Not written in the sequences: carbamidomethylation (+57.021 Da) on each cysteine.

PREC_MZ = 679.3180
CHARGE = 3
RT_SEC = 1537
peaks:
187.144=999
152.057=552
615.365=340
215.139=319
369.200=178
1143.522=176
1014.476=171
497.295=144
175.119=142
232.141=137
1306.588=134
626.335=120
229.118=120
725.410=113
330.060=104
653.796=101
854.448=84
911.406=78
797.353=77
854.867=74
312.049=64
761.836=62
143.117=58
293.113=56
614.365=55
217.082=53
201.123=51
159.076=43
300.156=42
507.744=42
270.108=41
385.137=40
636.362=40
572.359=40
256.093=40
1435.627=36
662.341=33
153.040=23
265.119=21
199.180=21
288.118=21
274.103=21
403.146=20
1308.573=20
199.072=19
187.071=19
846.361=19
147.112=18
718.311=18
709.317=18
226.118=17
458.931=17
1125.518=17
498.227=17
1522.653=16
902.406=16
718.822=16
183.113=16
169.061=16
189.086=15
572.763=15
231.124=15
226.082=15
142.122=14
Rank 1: TLLDASEYECEVEKHGR - high
PTMs: only the fixed ones
Chemical formula: C85H134N24O32S
Theoretical neutral mass: 2034.9317 Da
Precursor mass error: +0.2 ppm
Explained intensity: 71%
Organism: Homo sapiens
Order taken from the database: T1-L2
Matched peaks: 159.076 AS internal; 175.119 y1+; 187.071 DA internal; 187.144 a2+; 189.086 SE-CO internal; 199.072 SE-H2O internal; 201.123 LD-CO internal; 215.139 b2+; 217.082 SE internal; 229.118 LD internal; 232.141 y2+; 256.093 DAS-H2O internal; 265.119 EY-CO internal; 270.108 ASE-H2O internal; 274.103 DAS internal; 288.118 ASE internal; 293.113 EY internal; 300.156 LDA internal; 369.200 y3+; 403.146 DASE internal; 497.295 y4+; 507.744 y8++; 626.335 y5+; 653.796 y10++; 709.317 y11-H2O++; 718.311 y11++; 725.410 y6+; 761.836 y12++; 797.353 y13++; 854.448 y7+; 854.867 y14++; 902.406 y15-H2O++; 911.406 y15++; 1014.476 y8+; 1125.518 y9-H2O+; 1143.522 y9+; 1306.588 y10+; 1435.627 y11+; 1522.653 y12+

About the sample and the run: The sample was taken from Homo sapiens. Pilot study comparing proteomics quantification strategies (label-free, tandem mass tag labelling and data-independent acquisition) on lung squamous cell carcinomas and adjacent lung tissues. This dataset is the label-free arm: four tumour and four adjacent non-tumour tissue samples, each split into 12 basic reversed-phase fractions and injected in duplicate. Recorded for this sample: material: lung tissue; clinical group: lung squamous cell carcinoma tumor; method: label-free LC-MS/MS, Q Exactive, basic reversed-phase fractionation; fraction: bRPLC fraction 05. Fragmentation | HCD.